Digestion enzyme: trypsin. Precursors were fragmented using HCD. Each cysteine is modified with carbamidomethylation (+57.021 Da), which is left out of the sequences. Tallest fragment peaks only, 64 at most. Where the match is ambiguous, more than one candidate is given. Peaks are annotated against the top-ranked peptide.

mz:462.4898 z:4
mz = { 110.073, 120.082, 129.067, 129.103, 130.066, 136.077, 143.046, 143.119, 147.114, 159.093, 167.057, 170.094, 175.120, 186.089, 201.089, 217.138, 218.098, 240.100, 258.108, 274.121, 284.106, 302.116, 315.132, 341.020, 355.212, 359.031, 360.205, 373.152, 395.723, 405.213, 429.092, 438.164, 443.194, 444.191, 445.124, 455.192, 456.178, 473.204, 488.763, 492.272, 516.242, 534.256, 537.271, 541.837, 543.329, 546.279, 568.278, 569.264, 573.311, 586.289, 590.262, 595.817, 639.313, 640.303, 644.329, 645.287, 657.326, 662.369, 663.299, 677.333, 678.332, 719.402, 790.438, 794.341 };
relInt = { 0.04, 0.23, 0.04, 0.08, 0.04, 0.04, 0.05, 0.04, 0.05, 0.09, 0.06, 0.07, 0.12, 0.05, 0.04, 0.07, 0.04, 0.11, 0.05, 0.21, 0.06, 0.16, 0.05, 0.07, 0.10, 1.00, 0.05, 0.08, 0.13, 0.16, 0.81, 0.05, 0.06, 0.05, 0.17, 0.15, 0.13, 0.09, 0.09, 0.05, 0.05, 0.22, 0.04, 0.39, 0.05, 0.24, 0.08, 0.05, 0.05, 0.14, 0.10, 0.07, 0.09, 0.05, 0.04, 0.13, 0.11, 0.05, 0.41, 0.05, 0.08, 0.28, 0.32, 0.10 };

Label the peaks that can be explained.
* 110.07 = Imm-H
* 129.10 = y1-H2O
* 147.11 = y1
* 159.09 = Imm-W
* 186.09 = int AGG
* 240.10 = b2-NH3
* 355.21 = y3
* 360.21 = y7²⁺
* 373.15 = int N[Deamidated]WA
* 395.72 = y8²⁺
* 455.19 = b4-H2O
* 456.18 = b4-NH3
* 473.20 = b4
* 488.76 = y9²⁺
* 492.27 = y4
* 546.28 = y10²⁺
* 568.28 = b5-H2O
* 569.26 = b5-NH3
* 586.29 = b5
* 595.82 = y11²⁺
* 639.31 = b6-H2O
* 640.30 = b6-NH3
* 657.33 = b6
* 719.40 = y7
* 790.44 = y8

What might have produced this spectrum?
* QQTDIAVN[Deamidated]WAGGLHHAK: 99%

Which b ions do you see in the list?
b4, b5 and b6.

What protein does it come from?
Histone deacetylase 1 (HDAC1, Q13547), residues 127 to 143.

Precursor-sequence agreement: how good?
theoretical_mz=462.4853; error=+9.7 ppm.